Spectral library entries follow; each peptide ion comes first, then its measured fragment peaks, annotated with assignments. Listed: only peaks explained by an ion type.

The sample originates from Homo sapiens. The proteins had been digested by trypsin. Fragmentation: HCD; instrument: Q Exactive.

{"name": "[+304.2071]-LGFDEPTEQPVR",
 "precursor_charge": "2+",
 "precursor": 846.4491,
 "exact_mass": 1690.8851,
 "peak_mz": [101.071, 102.055, 112.087, 120.081, 158.092, 169.133, 175.119, 181.097, 197.128, 199.108, 213.087, 226.118, 231.097, 245.077, 257.160, 258.109, 305.214, 310.139, 325.187, 328.150, 354.213, 359.156, 371.240, 390.303, 418.298, 456.208, 475.319, 481.287, 482.270, 499.298, 594.394, 622.388, 628.343, 737.415, 809.416, 826.441, 838.462, 866.457, 937.474, 955.484, 1053.484, 1064.558, 1070.510, 1193.602, 1217.582, 1274.600, 1321.662],
 "rel_int": [6, 5, 4, 10, 7, 32, 40, 8, 16, 8, 4, 4, 6, 6, 6, 4, 35, 10, 4, 6, 35, 4, 22, 22, 32, 14, 14, 15, 13, 44, 4, 10, 6, 29, 9, 86, 6, 31, 15, 100, 4, 4, 6, 7, 5, 26, 5],
 "ion": ["imm Q", "imm E", "imm R-NH3", "imm F", "y1-NH3", "internal PV-CO", "y1", "internal PT-H2O", "internal PV", "internal PT", "internal TE-H2O", "internal QP", "internal TE", "internal DE", "y2-NH3", "internal EQ", "whole tag", "internal EPT-H2O", "internal QPV", "internal EPT", "y3-NH3", "internal TEQ", "y3", "a1", "b1", "internal PTEQ", "b2", "y4-H2O", "y4-NH3", "y4", "a3", "b3", "y5", "b4", "y7-NH3", "y7", "a5", "b5", "y8-H2O", "y8", "y9-NH3", "b7", "y9", "b8", "y10", "y11", "b9"]}
Certainty: 0.99

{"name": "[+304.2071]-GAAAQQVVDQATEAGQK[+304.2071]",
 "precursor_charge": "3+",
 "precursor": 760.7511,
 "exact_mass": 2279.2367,
 "peak_mz": [101.071, 102.055, 155.081, 171.149, 173.092, 186.087, 199.144, 200.102, 200.139, 203.102, 213.087, 215.102, 228.134, 231.097, 244.092, 257.124, 284.123, 302.133, 305.213, 315.129, 328.160, 343.160, 356.192, 362.235, 433.272, 451.319, 476.314, 504.309, 547.350, 562.350, 575.346, 579.377, 619.372, 636.398, 675.410, 703.404, 707.435, 803.468, 814.437, 818.466, 831.462, 836.478, 902.538, 930.530, 937.525, 1008.562, 1029.599, 1144.623],
 "rel_int": [44, 6, 7, 4, 4, 3, 5, 22, 9, 5, 4, 6, 8, 7, 19, 16, 8, 4, 24, 6, 5, 7, 4, 9, 25, 71, 4, 100, 5, 11, 85, 16, 9, 60, 6, 62, 36, 6, 3, 4, 56, 12, 5, 29, 16, 7, 13, 8],
 "ion": ["imm Q", "imm E", "internal AT-H2O", "internal VV-CO", "internal AT", "internal GQ", "internal VV", "internal AQ", "internal QV-CO", "internal TE-CO", "internal TE-H2O", "internal VD", "internal QV", "internal TE", "internal DQ", "internal QQ", "internal ATE-H2O", "internal ATE", "whole tag", "internal DQA", "internal AQQ", "internal VDQ", "internal QQV", "b1", "b2", "y1", "a3", "b3", "a4", "y2-NH3", "b4", "y2", "y3-NH3", "y3", "a5", "b5", "y4", "a6", "b6-NH3", "y5-H2O", "b6", "y5", "a7", "b7", "y6", "y7", "b8", "b9"]}
Certainty: 0.99